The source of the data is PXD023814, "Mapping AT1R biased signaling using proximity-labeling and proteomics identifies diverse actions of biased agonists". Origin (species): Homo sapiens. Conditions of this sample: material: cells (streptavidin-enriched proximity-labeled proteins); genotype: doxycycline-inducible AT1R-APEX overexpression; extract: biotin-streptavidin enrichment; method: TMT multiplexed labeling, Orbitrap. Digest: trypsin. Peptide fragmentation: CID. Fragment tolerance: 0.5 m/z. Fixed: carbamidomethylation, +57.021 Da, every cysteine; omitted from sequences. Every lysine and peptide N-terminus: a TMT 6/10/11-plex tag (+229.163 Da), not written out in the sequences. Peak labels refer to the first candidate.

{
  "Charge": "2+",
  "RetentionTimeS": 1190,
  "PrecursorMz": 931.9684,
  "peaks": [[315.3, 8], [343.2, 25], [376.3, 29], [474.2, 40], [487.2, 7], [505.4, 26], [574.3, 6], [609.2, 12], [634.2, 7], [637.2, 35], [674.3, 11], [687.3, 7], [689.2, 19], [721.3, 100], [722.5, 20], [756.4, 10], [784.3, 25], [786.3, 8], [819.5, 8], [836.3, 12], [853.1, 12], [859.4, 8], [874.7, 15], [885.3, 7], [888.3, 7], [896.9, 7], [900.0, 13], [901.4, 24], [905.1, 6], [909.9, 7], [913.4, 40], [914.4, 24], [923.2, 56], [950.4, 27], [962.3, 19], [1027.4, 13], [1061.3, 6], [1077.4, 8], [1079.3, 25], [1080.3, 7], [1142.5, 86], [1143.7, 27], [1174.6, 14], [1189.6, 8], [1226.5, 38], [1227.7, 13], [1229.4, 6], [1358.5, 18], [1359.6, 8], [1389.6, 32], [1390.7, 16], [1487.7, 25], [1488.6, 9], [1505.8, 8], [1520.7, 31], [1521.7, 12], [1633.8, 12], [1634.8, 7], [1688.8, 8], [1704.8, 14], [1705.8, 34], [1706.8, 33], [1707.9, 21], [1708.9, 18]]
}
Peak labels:
| m/z | ion |
|---|---|
| 376.3 | y1 +K |
| 505.4 | y2 +E |
| 634.2 | y3 +E |
| 721.3 | y4 +S |
| 836.3 | y5 +D |
| 950.4 | y6 +N |
| 1226.5 | y8 +FE |
| 1389.6 | y9 +Y |
| 1520.7 | y10 +M |
| 343.2 | b1 +L |
| 474.2 | b2 +M |
| 637.2 | b3 +Y |
| 784.3 | b4 +F |
| 913.4 | b5 +E |
| 1027.4 | b6 +N |
| 1142.5 | b7 +D |
| 1358.5 | b9 +SE |
| 1487.7 | b10 +E |
| 487.2 | y2-H2O |
| 819.5 | y5-NH3 |
| 1061.3 | y7-H2O |
| 315.3 | a1 |
| 609.2 | a3 |
| 756.4 | a4 |
| 923.2 | precursor-H2O^2 |
| 722.5 | y4 isotope |
| 914.4 | b5 isotope |
| 1143.7 | b7 isotope |
| 1227.7 | y8 isotope |
| 1359.6 | b9 isotope |
| 1390.7 | y9 isotope |
| 1488.6 | b10 isotope |
| 1521.7 | y10 isotope |
Top hit: LMYFENDSEEK
Confidence: 99%
Modifications: only the fixed ones; Elemental formula: C77[13C]8H129N15[15N]2O27S; Precursor error: +2.6 ppm; Bond coverage: 10 of 10; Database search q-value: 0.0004; Organism: Homo sapiens